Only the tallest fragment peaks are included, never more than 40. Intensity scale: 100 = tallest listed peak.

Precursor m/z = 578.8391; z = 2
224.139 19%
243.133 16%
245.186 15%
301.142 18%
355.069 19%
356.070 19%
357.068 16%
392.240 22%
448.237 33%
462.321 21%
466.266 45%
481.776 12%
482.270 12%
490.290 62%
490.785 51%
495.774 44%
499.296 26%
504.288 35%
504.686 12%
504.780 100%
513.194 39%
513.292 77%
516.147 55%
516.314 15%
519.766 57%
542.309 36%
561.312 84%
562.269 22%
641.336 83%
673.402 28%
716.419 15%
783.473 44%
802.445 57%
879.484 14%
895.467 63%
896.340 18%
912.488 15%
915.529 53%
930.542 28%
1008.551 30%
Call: QLIEKNWLL (very strong)
Chemical formula: C55H89N13O14 | Calculated monoisotopic mass: 1155.6652 Da | Taxon: Homo sapiens | Measured neutral mass: 1155.664 Da | Stretches of unproven order: Q1-L2, K5-W7
Annotation:
245.19,y2
673.40,y5
802.45,y6
915.53,y7
912.49,b7
513.29,b8++
224.14,b2-H2O
466.27,b4-H2O
895.47,b7-NH3
448.24,b7-NH3++
1008.55,b8-NH3
504.29,b8-H2O++
504.78,b8-NH3++
542.31,internal KNWL

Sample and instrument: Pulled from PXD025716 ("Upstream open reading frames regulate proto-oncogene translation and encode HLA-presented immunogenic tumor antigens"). Sample organism: Homo sapiens. Recorded for this sample: material: CD34-enriched hematopoietic progenitor cells from mobilized blood; clinical group: benign (no hematological malignancy); extract: HLA class I peptides (W6/32 immunoaffinity); method: nano-LC-MS/MS, Orbitrap Fusion Lumos, CID, positive. No protease digestion was performed before the peptides were measured. MS/MS fragmentation: CID.